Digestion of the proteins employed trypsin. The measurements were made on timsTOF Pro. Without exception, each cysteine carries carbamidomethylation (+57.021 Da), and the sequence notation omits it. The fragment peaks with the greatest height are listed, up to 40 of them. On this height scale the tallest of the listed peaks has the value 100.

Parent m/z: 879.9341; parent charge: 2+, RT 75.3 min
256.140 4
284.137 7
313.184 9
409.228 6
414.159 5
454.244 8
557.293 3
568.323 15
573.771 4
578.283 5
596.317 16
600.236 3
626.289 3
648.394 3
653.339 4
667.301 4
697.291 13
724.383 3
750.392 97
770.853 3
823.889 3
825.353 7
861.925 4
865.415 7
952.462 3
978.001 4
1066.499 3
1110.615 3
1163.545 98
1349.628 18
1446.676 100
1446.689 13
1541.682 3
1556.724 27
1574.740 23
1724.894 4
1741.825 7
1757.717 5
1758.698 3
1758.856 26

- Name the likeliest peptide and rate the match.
  1. LAQPWPNSDPPFSFR [99%]

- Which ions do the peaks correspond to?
  y5 = 653.339, y6 = 750.392, y7 = 865.415, y8 = 952.462, y9 = 1066.499, y10 = 1163.545, y11 = 1349.628, y12 = 1446.676, y13 = 1574.740, b3 = 313.184, b5 = 596.317, y10-NH3(2+) = 573.771, y13-H2O = 1556.724, a5 = 568.323, precursor = 1758.856, internal PW = 284.137, internal PNSD = 414.159, internal PWPNSD = 697.291

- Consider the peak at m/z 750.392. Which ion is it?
  Assignment for m/z 750.392: y6, i.e. the last 6 residues (PPFSFR), charge 1+.

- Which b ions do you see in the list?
  b3 and b5.